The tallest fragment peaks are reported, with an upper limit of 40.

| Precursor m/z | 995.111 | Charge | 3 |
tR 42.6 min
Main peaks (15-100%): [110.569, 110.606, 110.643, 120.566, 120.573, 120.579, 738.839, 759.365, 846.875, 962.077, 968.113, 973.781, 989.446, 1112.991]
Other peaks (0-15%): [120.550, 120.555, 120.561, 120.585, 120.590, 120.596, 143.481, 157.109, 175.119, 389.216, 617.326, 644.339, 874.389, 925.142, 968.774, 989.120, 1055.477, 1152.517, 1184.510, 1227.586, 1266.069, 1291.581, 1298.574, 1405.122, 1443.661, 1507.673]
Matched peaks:
175.119: y1
389.216: y3
617.326: y5
1291.581: y11
1507.673: y13
1055.477: y18^2+
1112.991: y19^2+
644.339: b6
759.365: b7
874.389: b8
738.839: b13^2+
846.875: b15^2+
1405.122: b25^2+
157.109: y1-18
1227.586: y11-64
1443.661: y13-64
973.781: parent-64^3+
989.120: parent-18^3+
989.446: parent-17^3+
Peptide: RALTSDDDRPYADTDSM[+15.9949]PEVDLDVDR
Est. probability: 90%
Mods: oxidation on M17
Calculated monoisotopic mass: 2982.3149 Da
Bond coverage: 8 of 25
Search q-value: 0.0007
Protein: Chromosome condensation protein dpy-27 (dpy-27, P48996)
Species: Caenorhabditis elegans
Observed mass: 2982.311 Da

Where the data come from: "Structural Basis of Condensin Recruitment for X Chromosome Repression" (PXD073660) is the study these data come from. The sample was prepared from Caenorhabditis elegans. Recorded for this sample: treatment: BS3 cross-linking; dose: 0.5 mM BS3; extract: in-gel trypsin digest of cross-linked bands. The protease used was trypsin. Source instrument: Orbitrap Ascend.